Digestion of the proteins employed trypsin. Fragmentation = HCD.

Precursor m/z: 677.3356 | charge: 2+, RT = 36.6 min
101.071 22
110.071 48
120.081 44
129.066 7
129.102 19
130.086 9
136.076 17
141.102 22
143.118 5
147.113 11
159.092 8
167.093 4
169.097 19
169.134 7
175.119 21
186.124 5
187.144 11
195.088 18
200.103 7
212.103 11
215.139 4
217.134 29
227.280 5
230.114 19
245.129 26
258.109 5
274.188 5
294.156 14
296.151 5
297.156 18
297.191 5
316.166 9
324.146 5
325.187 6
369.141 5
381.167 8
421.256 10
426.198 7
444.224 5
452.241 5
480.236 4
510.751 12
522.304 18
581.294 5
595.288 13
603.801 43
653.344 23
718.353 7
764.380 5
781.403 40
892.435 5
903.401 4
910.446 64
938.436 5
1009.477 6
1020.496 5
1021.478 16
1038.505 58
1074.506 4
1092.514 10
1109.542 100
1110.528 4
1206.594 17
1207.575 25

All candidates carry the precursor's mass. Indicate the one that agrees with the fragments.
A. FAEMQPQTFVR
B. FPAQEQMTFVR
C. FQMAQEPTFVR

B (FPAQEQMTFVR). Matched fragment ions of the b and y series: 6 for A, 14 for B and 6 for C.

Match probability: 99%
Explained peaks: immonium Q 101.071 | immonium F 120.081 | internal PA-CO 141.102 | internal PA 169.097 | y1 175.119 | internal AQ 200.103 | a2 217.134 | b2 245.129 | internal QE 258.109 | y2 274.188 | internal PAQ 297.156 | b3 316.166 | y3 421.256 | internal PAQE 426.198 | b4 444.224 | y8-H2O(2+) 510.751 | y4 522.304 | y10-NH3(2+) 595.288 | y10(2+) 603.801 | y5 653.344 | y6-NH3 764.380 | y6 781.403 | y7-H2O 892.435 | y7 910.446 | y8-H2O 1020.496 | y8-NH3 1021.478 | y8 1038.505 | y9-NH3 1092.514 | y9 1109.542 | y10 1206.594
Probable co-eluting peptide: GATIVGHWPTAGYHFEASK/3 at m/z 677.00, with b2 129.066 | y1 147.113 | b3 230.114 | y5 581.294 | y6 718.353 | y8 938.436 | y9 1009.477 | y10 1110.528 | y11 1207.575